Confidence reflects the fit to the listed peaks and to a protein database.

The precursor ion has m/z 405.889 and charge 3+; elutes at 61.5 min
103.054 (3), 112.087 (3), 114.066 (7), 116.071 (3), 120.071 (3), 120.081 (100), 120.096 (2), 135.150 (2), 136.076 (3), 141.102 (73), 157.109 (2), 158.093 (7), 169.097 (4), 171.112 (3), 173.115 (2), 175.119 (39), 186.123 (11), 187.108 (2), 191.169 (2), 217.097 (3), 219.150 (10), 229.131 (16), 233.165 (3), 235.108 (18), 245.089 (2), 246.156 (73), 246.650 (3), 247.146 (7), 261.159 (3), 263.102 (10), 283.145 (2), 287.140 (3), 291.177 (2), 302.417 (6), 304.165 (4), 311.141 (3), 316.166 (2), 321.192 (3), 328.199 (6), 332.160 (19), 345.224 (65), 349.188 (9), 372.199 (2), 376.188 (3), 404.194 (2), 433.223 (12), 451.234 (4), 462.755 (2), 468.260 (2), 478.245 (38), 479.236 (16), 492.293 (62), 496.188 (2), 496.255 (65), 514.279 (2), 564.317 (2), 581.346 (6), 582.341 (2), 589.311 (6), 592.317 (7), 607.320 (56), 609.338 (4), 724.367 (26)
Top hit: [Carbamidomethyl]-KYFIDFVAR
Confidence: 70%
Could also be: K[Carbamidomethyl]YFIDFVAR (20%)
Taxon: Homo sapiens
Precursor neutral mass: 1214.645 Da
Matched peaks, assuming the first:
- y1, 175.119
- y2, 246.156
- y3, 345.224
- y3++, 173.115
- y4, 492.293
- y4++, 246.650
- y5, 607.320
- y5++, 304.165
- b1, 186.123
- b2, 349.188
- b3, 496.255
- b4, 609.338
- b5, 724.367
- y1-H2O, 157.109
- y1-NH3, 158.093
- y2-NH3, 229.131
- y3-NH3, 328.199
- y5-H2O, 589.311
- b2-NH3, 332.160
- b3-H2O, 478.245
- b4-NH3, 592.317
- a2, 321.192
- a3, 468.260
- a4, 581.346
- int. VA, 171.112
- int. FV-CO, 219.150
- int. FI-CO, 233.165
- int. DF-CO, 235.108
- int. FV, 247.146
- int. FI, 261.159
- int. DF, 263.102
- int. YF-CO, 283.145
- int. YF, 311.141
- int. FID, 376.188
- imm R-NH3, 112.087
- imm F, 120.081
- imm Y, 136.076

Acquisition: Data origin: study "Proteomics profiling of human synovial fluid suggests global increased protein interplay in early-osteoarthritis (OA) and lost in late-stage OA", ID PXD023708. organism=Homo sapiens. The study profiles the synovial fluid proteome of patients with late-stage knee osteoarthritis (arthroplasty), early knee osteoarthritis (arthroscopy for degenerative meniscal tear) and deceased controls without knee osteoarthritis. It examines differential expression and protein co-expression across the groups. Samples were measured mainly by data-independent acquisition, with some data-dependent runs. Sample details: material: synovial fluid; clinical group: knee osteoarthritis. Cleavage enzyme: trypsin. Which instrument and fragmentation? Q Exactive HF-X and HCD.